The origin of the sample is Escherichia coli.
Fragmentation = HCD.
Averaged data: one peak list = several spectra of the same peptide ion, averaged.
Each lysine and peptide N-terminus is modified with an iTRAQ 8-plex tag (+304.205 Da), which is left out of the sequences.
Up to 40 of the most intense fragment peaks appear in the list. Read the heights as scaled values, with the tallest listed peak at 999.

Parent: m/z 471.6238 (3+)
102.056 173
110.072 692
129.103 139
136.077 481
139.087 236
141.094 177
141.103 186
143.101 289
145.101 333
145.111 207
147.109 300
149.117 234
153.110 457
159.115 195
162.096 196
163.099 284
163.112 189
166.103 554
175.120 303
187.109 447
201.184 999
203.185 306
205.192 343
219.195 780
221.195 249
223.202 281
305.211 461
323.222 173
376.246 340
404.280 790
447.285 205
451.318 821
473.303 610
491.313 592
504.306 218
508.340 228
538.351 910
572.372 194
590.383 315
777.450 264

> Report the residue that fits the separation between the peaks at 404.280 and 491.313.
Measured gap 87.033 versus residue mass 87.032: a match to serine (S).

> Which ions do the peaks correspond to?
y1 451.32
y2 538.35
b1 404.28
b2 491.31
b3 590.38
b2-H2O 473.30
b3-H2O 572.37
intact tag 305.21

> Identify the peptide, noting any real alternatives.
VSVADVSK, very high, 99%

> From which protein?
PTS system glucose-specific EIICB component (ptsG, P69786), residues 427 to 434.

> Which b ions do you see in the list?
b1, b2 and b3.

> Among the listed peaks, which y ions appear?
y1 and y2.